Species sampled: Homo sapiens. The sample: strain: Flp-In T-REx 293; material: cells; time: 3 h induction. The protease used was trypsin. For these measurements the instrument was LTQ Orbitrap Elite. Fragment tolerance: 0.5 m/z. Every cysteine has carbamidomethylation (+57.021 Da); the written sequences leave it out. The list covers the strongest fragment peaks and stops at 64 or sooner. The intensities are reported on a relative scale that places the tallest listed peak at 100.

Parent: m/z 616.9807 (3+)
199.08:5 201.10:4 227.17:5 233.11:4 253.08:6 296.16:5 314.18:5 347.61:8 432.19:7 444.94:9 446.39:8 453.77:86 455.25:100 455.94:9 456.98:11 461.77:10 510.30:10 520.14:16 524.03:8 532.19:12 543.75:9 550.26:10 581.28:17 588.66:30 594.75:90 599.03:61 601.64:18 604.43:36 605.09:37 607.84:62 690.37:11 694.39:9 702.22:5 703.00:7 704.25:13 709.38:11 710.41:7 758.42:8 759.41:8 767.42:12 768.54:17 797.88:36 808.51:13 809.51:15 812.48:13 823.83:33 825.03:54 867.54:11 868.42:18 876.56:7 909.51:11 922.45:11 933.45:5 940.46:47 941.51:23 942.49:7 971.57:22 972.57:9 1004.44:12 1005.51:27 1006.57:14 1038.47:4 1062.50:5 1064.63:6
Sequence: LSLEGDHSTPPSAYGSVK[+4.0251]
Estimated confidence: good, 85%
PTMs: a SILAC label on K18 | Elemental formula: C80H121[2H]4N21O29 | Precursor mass error: -0.0 ppm | Share of listed intensity explained: 29%
Identified fragments: y8 812.48, y9 909.51, y9^2 455.25, y14^2 704.25, y15^2 768.54, y16^2 825.03, y17^2 868.42, b2 201.10, b3 314.18, b9 940.46, y2-NH3 233.11, y9-H2O^2 446.39, b3-H2O 296.16, b9-H2O 922.45, b9-H2O^2 461.77, b10-H2O^2 510.30, b9 isotope 941.51